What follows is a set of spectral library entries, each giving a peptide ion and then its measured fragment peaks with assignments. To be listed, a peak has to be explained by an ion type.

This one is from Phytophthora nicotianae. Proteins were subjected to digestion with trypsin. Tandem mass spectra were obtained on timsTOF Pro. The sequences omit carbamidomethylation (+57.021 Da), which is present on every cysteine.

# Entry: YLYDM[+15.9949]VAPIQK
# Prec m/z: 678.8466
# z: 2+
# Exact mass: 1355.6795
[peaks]
485.309; 9999 = y4,
556.346; 9155 = y5,
646.852; 2211 = precursor-64^2,
655.415; 2068 = y6,
917.478; 8518 = y8,
1016.544; 4261 = y9-64
Assignment confidence: almost certain

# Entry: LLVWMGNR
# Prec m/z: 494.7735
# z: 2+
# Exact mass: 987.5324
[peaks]
227.179; 215 = b2,
286.157; 162 = VW internal,
323.643; 145 = y5-17^2,
346.184; 576 = y3,
460.203; 148 = y4-17,
477.229; 1894 = y4,
512.327; 147 = b4,
646.276; 260 = y5-17,
663.307; 8197 = y5,
745.345; 201 = y6-17,
762.377; 9999 = y6,
875.461; 2095 = y7
Assignment confidence: almost certain